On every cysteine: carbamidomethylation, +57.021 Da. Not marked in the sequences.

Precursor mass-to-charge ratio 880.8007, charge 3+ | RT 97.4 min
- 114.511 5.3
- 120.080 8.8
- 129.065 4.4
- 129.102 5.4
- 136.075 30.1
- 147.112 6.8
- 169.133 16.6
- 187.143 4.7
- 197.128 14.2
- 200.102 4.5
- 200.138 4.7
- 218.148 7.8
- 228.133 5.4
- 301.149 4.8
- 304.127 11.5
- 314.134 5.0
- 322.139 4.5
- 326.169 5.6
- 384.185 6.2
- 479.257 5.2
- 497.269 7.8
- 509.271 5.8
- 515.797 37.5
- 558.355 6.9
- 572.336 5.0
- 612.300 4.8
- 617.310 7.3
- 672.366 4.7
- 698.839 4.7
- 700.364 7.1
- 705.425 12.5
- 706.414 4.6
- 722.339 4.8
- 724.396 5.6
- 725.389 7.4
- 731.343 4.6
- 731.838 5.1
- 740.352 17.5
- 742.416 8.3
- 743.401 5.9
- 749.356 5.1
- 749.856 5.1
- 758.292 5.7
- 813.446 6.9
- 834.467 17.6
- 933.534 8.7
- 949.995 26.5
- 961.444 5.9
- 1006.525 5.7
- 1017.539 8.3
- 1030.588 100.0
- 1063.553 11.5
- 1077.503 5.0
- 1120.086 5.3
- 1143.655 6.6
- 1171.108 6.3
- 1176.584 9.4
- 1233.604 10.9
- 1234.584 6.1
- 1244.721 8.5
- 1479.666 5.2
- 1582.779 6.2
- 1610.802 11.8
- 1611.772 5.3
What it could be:
1. AGATTLNIPDTVGYTLPVEFGGLIAK, carrying a sodium ion in place of a proton (+21.982 Da) at an undetermined site (high, 90%)
Species: Marchantia polymorpha | Observed mass: 2639.380 Da
Labelled peaks:
- 147.112: y1
- 218.148: y2
- 558.355: y6
- 705.425: y7
- 834.467: y8
- 933.534: y9
- 1030.588: y10
- 515.797: y10++
- 1143.655: y11
- 572.336: y11++
- 1244.721: y12
- 949.995: y18++
- 1006.525: y19++
- 1063.553: y20++
- 1120.086: y21++
- 129.065: b2
- 200.102: b3
- 301.149: b4
- 742.416: b8
- 1077.503: b11
- 1176.584: b12
- 1233.604: b13
- 1610.802: b16
- 129.102: y1-H2O
- 200.138: y2-H2O
- 384.185: b5-H2O
- 497.269: b6-H2O
- 612.300: b7-NH3
- 724.396: b8-H2O
- 725.389: b8-NH3
- 169.133: internal PV-CO
- 197.128: internal PV
- 228.133: internal LN
- 304.127: internal GYT-H2O
- 322.139: internal GYT
- 326.169: internal PVE
- 120.080: imm. F
- 136.075: imm. Y

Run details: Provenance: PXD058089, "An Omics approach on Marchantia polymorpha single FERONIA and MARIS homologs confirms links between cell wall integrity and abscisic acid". The origin of the sample is Marchantia polymorpha. Sample details: run type: fraction series; material: thallus with rhizoids; pooled conditions: Tak-1, Tak-2, Mpfer-1, Mpmri-1; extract: strong cation exchange fractionation; fraction: SCX fraction 6. The enzyme used for digestion was trypsin. These are HCD spectra acquired on Q Exactive Plus.